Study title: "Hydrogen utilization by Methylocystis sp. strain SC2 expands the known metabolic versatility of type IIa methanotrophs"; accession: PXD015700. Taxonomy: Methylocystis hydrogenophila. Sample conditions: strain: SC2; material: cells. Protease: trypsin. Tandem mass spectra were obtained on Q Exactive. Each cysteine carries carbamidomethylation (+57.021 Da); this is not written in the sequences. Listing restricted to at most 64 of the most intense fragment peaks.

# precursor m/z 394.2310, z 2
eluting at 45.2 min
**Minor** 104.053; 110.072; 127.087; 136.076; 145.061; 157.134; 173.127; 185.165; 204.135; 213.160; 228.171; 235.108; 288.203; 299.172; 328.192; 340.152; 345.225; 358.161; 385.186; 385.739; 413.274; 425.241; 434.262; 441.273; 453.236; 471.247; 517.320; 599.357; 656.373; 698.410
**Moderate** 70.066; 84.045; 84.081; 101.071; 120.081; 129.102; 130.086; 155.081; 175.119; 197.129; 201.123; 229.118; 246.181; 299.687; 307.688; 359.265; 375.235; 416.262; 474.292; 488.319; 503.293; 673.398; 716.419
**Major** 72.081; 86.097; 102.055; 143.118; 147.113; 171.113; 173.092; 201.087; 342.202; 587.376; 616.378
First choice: AELDLVK [confident]
Modifications: none; Chemical formula: C35H62N8O12; Monoisotopic mass: 786.4487 Da; Precursor error: -1.6 ppm; Matched intensity: 64%; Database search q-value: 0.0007
Peak assignments: 147.113 = y1, 246.181 = y2, 359.265 = y3, 474.292 = y4, 587.376 = y5, 716.419 = y6, 201.087 = b2, 129.102 = y1-H2O, 130.086 = y1-NH3, 228.171 = y2-H2O, 698.410 = y6-H2O, 173.092 = a2, 185.165 = LV-CO internal, 201.123 = LD-CO internal, 213.160 = LV internal, 229.118 = LD internal, 340.152 = ELD-H2O internal, 342.202 = LDL internal, 358.161 = ELD internal, 441.273 = LDLV internal, 471.247 = ELDL internal, 72.081 = imm. V, 84.045 = imm. E-H2O, 84.081 = imm. K-NH3, 86.097 = imm. L/I, 102.055 = imm. E